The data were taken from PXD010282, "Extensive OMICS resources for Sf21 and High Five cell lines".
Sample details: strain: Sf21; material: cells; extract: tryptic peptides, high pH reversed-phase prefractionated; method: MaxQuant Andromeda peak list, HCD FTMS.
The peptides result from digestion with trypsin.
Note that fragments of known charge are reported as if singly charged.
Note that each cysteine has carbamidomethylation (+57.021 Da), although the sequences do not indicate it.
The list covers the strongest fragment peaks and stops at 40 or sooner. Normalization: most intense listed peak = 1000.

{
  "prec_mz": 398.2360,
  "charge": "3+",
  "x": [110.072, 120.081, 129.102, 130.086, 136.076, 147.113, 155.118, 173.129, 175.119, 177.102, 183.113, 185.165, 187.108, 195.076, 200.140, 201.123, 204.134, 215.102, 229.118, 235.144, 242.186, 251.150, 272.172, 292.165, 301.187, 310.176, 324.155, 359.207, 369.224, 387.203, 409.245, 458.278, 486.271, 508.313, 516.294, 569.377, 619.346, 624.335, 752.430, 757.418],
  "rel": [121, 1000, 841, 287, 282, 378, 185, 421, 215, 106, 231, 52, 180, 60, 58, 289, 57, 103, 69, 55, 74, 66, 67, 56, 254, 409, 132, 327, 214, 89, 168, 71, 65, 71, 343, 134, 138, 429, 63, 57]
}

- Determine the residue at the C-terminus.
  Lysine, i.e. K.

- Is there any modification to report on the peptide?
  Negative.

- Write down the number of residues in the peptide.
  The peptide is 11 residues long.

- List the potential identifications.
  {"IDVLKPPEPGK": "99%"}

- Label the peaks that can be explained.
  y1-H2O 129.102
y6 624.335
b3-H2O 310.176
y1 147.113
a2 201.123
y1-NH3 130.086
y3 301.187
y2-NH3 187.108
internal-PPE 324.155
b2 229.118
y7 752.430
y2 204.134